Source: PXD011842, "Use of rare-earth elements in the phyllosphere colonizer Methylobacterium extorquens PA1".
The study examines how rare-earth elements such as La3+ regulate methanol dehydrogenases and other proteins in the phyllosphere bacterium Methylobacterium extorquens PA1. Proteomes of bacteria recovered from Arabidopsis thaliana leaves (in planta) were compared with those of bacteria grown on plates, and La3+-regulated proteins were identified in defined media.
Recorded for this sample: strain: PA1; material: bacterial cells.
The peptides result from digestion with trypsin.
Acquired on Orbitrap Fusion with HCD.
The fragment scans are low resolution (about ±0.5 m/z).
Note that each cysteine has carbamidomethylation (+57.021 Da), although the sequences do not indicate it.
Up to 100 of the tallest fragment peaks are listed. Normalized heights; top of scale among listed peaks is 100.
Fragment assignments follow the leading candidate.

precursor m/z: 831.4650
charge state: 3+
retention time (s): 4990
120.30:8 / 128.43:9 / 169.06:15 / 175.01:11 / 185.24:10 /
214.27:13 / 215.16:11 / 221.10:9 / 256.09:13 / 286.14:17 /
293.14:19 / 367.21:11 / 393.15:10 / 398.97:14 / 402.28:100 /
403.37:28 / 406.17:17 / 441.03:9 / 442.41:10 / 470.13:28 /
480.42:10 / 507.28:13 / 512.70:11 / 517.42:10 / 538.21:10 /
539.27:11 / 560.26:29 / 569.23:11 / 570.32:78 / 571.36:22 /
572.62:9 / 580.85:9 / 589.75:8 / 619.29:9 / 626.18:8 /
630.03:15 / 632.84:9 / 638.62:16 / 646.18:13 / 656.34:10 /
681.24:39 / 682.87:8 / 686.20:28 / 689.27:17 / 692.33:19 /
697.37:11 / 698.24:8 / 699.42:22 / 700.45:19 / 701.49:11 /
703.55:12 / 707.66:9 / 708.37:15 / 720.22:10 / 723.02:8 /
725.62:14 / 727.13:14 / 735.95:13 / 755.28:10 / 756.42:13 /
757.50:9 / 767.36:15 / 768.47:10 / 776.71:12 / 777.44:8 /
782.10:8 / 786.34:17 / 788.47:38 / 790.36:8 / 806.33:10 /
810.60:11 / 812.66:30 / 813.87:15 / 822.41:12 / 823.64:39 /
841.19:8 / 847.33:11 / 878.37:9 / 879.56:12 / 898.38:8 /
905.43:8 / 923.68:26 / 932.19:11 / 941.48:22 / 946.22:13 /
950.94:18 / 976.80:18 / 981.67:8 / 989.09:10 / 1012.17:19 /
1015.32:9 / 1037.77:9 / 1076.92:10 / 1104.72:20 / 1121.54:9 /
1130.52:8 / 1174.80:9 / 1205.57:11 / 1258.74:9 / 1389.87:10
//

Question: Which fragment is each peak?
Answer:
402.28: y4
570.32: y6 +PA
699.42: y7 +E
941.48: y9 +EL
1012.17: y19^2+
286.14: b3 +GDI
569.23: b6 +LAV
725.62: b7 +R
822.41: b8 +P
879.56: b9 +G
1174.80: b12 +PVV
638.62: b13^2+ +T
776.71: b15^2+ +LY
841.19: b16^2+ +E
812.66: y8 or y23^3+
403.37: y4 13C
571.36: y6 13C

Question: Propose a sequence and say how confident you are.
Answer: GDILAVRPGPVVTLYELEPAPGTK
Confidence in the match: 99%
Lower-ranked matches: none found

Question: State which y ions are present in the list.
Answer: y4, y6, y7, y9 and y19.

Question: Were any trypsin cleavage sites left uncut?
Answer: There are none.